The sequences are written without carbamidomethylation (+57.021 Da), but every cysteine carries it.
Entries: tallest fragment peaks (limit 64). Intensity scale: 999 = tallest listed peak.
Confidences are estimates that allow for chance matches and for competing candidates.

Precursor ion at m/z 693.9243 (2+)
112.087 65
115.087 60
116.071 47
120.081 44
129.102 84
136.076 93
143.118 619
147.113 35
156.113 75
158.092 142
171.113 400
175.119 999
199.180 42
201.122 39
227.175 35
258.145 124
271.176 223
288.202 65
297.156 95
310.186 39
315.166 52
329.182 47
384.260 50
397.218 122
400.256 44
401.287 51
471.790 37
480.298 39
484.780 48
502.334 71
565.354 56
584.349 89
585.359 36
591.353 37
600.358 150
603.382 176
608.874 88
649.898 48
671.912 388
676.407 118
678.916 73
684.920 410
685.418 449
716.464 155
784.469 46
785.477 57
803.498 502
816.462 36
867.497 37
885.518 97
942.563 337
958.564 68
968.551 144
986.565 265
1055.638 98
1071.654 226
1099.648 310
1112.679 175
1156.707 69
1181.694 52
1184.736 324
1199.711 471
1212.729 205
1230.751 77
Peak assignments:
175.119,y1
288.202,y2
401.287,y3
502.334,y4
603.382,y5
716.464,y6
803.498,y7
480.298,y8++
565.354,y10++
608.874,y11++
171.113,b2
258.145,b3
315.166,b4
584.349,b6
784.469,b8
885.518,b9
986.565,b10
1099.648,b11
1212.729,b12
158.092,y1-NH3
271.176,y2-NH3
384.260,y3-NH3
785.477,y7-H2O
942.563,y8-NH3
471.790,y8-NH3++
1112.679,y10-NH3
1199.711,y11-NH3
600.358,y11-NH3++
649.898,y12-NH3++
297.156,b4-H2O
867.497,b9-H2O
968.551,b10-H2O
484.780,b10-H2O++
143.118,a2
958.564,a10
1071.654,a11
1184.736,a12
684.920,p-H2O++
685.418,p-NH3++
199.180,int. LL-CO
201.122,int. SL
227.175,int. LL
112.087,imm. R-NH3
Leading candidate: AVSGLRSLTTLLR
Estimated confidence: 0.99
PTMs: none; Chemical formula: C60H111N19O18; Precursor mass error: -1.0 ppm; Precursor neutral mass: 1385.834 Da; Order not shown by the fragments: A1-V2

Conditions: Sample conditions: run type: standard. Fragmentation | HCD. These are synthetic peptides, not a digest.